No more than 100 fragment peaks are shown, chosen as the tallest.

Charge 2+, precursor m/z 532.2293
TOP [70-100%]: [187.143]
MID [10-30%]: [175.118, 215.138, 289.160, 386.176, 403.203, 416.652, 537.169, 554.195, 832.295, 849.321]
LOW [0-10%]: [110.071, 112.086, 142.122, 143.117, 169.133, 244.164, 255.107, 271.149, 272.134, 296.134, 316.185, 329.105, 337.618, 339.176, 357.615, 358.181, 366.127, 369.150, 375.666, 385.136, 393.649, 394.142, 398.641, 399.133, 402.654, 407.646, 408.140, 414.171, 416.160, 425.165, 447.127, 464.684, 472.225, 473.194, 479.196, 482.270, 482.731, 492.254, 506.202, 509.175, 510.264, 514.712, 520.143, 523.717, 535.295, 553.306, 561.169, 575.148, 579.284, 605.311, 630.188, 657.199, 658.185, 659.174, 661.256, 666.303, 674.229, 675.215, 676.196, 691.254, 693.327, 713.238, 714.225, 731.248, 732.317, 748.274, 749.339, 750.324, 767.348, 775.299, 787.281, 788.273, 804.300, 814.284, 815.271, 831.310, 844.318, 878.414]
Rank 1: TITGHC[Trioxidation]NNR
Match probability: 0.90
Formula: C39H66N16O17S
Calculated monoisotopic mass: 1062.4513 Da
Precursor error: -6.8 ppm
Residues the ladder does not order: T1-I2
Peak assignments: 110.071 -> immonium H, 112.086 -> immonium R-NH3, 175.118 -> y(1), 187.143 -> a(2), 215.138 -> b(2), 271.149 -> y(2)-H2O, 272.134 -> y(2)-NH3, 289.160 -> y(2), 296.134 -> internal TGH, 316.185 -> b(3), 337.618 -> y(5)-NH3^2+, 366.127 -> y(6)-NH3^2+, 386.176 -> y(3)-NH3, 403.203 -> y(3), 416.160 -> y(7)-H2O^2+, 416.652 -> y(7)-NH3^2+, 425.165 -> y(7)^2+, 447.127 -> internal TGHC[Trioxidation], 473.194 -> y(8)-NH3^2+, 482.270 -> a(5), 492.254 -> b(5)-H2O, 510.264 -> b(5), 523.717 -> precursor-NH3^2+, 537.169 -> y(4)-NH3, 554.195 -> y(4), 661.256 -> b(6), 674.229 -> y(5)-NH3, 691.254 -> y(5), 731.248 -> y(6)-NH3, 748.274 -> y(6), 775.299 -> b(7), 831.310 -> y(7)-H2O, 832.295 -> y(7)-NH3, 849.321 -> y(7)

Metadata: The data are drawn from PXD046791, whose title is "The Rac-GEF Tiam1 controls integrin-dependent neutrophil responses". The sample material stems from Mus musculus. The study asks how the Rac-GEF Tiam1 controls neutrophil adhesion, migration and effector responses. Proteins binding nucleotide-free GST-Rac1-G15A were pulled down from fMLP-stimulated wild type and Tiam1 knockout mouse neutrophils and identified by mass spectrometry. The peptides come from proteins digested with trypsin. Note that the data were acquired on Orbitrap Fusion Lumos with HCD fragmentation.